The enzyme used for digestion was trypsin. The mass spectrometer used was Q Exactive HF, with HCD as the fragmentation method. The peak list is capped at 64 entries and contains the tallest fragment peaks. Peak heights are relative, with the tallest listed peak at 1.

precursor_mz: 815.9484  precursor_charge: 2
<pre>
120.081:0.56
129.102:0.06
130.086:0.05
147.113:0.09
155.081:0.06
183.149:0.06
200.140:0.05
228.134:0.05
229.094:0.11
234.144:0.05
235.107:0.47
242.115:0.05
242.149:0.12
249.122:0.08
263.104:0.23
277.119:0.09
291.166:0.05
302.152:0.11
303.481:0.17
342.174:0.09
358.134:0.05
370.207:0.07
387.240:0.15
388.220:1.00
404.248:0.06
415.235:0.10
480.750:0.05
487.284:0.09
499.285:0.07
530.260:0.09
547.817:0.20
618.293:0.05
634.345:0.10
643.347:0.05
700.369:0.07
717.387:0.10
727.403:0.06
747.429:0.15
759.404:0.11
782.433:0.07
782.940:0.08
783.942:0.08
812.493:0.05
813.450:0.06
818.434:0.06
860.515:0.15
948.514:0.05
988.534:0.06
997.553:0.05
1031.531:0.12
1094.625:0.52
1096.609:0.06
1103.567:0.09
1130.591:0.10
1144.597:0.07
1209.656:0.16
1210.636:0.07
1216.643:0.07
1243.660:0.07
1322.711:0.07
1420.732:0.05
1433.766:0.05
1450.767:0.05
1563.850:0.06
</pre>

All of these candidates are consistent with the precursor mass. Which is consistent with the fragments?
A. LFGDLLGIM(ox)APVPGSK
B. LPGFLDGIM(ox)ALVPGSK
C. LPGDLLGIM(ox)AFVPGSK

Result: B, LPGFLDGIM(ox)ALVPGSK. Matched b and y ion counts: 8 for A, 18 for B and 11 for C.

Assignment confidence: 0.99
Fragment ions:
ion	m/z
F immonium	120.081
y1-H2O	129.102
y1-NH3	130.086
y1	147.113
internal PG	155.081
a2	183.149
y2	234.144
internal PGS	242.115
y3	291.166
internal PGF	302.152
y4-H2O	370.207
a4	387.240
y4	388.220
b4	415.235
y5	487.284
internal PGFLD	530.260
b6	643.347
b7	700.369
y15-CH4SO++	727.403
y15++	759.404
p-CH4SO++	783.942
b8	813.450
y8	818.434
y10	988.534
b10	1031.531
y11	1103.567
b11	1144.597
y12	1216.643
b12	1243.660
b13-H2O	1322.711
y14	1420.732